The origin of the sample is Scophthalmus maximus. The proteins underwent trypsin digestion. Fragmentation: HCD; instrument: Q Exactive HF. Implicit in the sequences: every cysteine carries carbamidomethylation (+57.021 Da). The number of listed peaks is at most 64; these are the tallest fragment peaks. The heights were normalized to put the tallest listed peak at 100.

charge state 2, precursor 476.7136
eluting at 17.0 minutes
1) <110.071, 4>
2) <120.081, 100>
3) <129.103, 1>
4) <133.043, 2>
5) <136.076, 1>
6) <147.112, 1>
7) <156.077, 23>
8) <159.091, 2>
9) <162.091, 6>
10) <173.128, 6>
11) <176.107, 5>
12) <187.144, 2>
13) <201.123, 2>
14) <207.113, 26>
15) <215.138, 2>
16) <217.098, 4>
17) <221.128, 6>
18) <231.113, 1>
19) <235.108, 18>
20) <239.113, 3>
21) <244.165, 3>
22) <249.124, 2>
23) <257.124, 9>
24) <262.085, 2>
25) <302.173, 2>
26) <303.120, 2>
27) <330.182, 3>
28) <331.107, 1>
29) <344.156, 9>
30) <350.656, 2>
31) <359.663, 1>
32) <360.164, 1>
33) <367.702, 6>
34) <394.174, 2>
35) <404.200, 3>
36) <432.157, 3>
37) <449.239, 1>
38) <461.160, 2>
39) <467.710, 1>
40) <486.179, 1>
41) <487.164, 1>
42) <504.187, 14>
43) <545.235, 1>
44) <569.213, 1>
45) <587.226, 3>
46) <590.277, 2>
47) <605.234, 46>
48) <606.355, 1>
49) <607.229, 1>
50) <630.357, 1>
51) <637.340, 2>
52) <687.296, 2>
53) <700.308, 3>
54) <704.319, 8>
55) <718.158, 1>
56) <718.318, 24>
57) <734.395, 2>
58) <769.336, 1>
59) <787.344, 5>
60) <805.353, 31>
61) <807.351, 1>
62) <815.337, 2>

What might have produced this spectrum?
1. FSITCSTH 99%

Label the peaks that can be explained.
110.07  imm(H)
120.08  imm(F)
133.04  imm(C(cam))
156.08  y1+
173.13  internal SI-CO
187.14  internal IT-CO
201.12  internal SI
207.11  a2+
215.14  internal IT
217.10  b2-H2O+
235.11  b2+
239.11  y2-H2O+
257.12  y2+
262.09  internal TC
302.17  internal SIT
303.12  y5++
330.18  b3-H2O+
344.16  y3+
350.66  y6-H2O++
359.66  y6++
394.17  y7-H2O++
449.24  b4+
467.71  precursor-H2O++
486.18  y4-H2O+
504.19  y4+
587.23  y5-H2O+
605.23  y5+
700.31  y6-H2O+
718.32  y6+
787.34  y7-H2O+
805.35  y7+

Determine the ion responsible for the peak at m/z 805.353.
The peak at m/z 805.353 is y7+: the last 7 residues (SITCSTH), charge 1+.